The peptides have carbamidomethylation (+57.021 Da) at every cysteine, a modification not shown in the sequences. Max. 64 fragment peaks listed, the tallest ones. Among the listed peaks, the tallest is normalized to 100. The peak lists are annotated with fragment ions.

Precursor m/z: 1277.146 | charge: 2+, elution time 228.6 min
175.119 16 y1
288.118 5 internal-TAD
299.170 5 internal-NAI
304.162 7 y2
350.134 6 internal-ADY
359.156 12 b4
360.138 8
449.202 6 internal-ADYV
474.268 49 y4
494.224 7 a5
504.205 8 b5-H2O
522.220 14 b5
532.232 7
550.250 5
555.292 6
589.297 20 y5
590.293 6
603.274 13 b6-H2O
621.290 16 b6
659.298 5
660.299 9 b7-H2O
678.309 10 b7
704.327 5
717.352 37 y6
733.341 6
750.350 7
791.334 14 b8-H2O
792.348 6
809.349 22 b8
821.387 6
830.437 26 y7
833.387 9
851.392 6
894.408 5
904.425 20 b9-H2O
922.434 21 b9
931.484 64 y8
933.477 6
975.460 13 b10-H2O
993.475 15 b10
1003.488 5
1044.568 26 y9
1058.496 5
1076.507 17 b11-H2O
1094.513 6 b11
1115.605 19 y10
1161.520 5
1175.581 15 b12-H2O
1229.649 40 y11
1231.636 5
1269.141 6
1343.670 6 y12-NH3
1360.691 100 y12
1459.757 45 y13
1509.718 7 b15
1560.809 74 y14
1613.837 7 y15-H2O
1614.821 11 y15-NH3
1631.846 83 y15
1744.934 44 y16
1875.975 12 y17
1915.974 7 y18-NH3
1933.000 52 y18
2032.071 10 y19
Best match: ATADYVGMLATVMNAITLQDGLER (confident, 99%)
Modified residues: none; Theoretical neutral mass: 2552.2615 Da; Share of listed intensity explained: 89%; Bonds covered: 19 of 23; Measured neutral mass: 2552.277 Da; Stretches of unproven order: A1-D4, G21-L22

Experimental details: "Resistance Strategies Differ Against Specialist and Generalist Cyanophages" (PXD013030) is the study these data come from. Proteolytic enzyme: trypsin. Fragmentation: HCD; instrument: Q Exactive.